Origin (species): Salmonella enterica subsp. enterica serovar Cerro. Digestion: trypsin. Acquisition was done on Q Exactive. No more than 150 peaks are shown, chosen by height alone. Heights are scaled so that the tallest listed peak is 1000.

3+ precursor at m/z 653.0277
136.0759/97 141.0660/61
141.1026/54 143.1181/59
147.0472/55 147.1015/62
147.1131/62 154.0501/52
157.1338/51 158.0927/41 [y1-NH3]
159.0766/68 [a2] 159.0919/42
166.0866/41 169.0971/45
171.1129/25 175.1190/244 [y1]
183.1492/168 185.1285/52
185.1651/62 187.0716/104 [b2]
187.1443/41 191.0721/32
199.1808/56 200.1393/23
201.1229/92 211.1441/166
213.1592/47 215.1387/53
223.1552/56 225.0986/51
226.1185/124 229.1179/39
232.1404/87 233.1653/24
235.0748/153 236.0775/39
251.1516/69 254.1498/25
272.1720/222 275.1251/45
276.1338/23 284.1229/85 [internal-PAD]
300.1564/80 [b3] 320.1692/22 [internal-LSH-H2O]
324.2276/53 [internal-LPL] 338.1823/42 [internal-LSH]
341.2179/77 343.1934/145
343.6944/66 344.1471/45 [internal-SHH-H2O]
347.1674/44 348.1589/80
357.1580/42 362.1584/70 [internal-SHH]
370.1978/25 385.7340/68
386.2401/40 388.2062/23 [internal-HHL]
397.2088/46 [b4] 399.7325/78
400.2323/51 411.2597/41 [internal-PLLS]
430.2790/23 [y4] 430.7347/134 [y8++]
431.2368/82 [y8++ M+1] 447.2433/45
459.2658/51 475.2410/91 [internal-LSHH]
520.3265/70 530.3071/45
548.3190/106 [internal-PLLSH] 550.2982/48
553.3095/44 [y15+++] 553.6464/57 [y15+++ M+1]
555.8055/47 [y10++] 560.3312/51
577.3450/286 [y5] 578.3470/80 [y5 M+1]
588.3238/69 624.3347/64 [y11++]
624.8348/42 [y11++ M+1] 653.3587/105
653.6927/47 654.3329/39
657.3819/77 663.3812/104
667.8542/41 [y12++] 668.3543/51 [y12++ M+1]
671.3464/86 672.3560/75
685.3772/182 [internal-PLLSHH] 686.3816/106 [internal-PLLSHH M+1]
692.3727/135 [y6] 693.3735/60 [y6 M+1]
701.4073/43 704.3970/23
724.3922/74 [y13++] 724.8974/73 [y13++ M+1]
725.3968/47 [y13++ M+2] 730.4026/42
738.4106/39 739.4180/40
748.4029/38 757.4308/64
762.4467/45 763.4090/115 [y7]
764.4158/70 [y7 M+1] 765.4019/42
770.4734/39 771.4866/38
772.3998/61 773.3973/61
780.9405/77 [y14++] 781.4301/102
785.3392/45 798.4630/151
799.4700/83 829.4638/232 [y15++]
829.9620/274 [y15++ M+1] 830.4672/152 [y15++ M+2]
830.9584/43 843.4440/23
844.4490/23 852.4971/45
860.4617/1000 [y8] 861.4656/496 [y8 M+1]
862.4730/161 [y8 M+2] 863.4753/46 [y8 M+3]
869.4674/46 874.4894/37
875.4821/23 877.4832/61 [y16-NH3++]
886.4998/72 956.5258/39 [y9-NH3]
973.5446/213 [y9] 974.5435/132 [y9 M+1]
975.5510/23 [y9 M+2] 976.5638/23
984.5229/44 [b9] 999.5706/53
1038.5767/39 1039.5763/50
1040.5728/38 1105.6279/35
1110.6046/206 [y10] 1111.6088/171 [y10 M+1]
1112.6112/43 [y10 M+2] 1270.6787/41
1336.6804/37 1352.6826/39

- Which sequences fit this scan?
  {"ADLPLLSHHLPADFAALR": 0.99}